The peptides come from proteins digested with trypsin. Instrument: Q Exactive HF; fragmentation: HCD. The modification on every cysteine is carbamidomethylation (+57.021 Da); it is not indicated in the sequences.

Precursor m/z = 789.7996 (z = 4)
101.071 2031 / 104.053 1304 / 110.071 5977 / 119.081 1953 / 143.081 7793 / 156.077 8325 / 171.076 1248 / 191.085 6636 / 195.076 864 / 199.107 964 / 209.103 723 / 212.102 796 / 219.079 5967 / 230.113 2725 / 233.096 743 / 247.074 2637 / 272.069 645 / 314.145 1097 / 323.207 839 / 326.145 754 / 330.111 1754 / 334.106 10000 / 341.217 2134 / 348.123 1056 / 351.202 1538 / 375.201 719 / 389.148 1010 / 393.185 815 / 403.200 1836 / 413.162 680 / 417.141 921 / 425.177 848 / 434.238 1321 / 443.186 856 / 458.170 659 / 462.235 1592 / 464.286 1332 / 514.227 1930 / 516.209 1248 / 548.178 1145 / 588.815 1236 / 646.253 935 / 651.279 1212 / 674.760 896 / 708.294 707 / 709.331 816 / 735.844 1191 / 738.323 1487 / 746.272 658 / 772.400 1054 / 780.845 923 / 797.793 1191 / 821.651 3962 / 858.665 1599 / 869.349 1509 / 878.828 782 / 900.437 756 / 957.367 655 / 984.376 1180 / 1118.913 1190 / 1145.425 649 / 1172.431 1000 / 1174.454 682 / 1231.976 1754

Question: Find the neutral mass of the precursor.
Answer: With 1.00728 as the proton mass, (m/z − 1.00728) × 4 = 3155.169 Da.

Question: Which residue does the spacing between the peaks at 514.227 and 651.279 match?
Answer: Here the gap is 137.052, a match for histidine (H) with its residue mass of 137.059.

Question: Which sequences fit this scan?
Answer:
1. SMDMTQPEGEHSAHEGMEGMDMSHAESAH (confidence 99%)

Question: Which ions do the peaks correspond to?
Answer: 156.08 -> y1, 314.15 -> y3, 443.19 -> y4, 514.23 -> y5, 651.28 -> y6, 326.15 -> y6(2+), 738.32 -> y7, 869.35 -> y8, 984.38 -> y9, 1172.43 -> y11, 957.37 -> y18(2+), 1118.91 -> y21(2+), 746.27 -> y21(3+), 1231.98 -> y23(2+), 821.65 -> y23(3+), 219.08 -> b2, 334.11 -> b3, 209.10 -> y2-18, 425.18 -> y4-18, 1174.45 -> y22-18(2+), 548.18 -> b5-18, 191.09 -> a2, 212.10 -> TQ-18 internal, 230.11 -> TQ internal, 233.10 -> MT internal, 247.07 -> MD internal, 330.11 -> DMT-18 internal, 348.12 -> DMT internal, 101.07 -> imm. Q, 104.05 -> imm. M, 110.07 -> imm. H

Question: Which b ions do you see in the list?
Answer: b2 and b3.

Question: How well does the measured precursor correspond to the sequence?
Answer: Referenced to the computed m/z of 789.8019, the error is -2.9 ppm.

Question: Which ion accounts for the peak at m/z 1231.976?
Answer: The peak at m/z 1231.976 is y23(2+): the last 23 residues (PEGEHSAHEGMEGMDMSHAESAH), charge 2+.

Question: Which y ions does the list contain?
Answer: y1, y3, y4, y5, y6, y7, y8, y9, y11, y18, y21 and y23.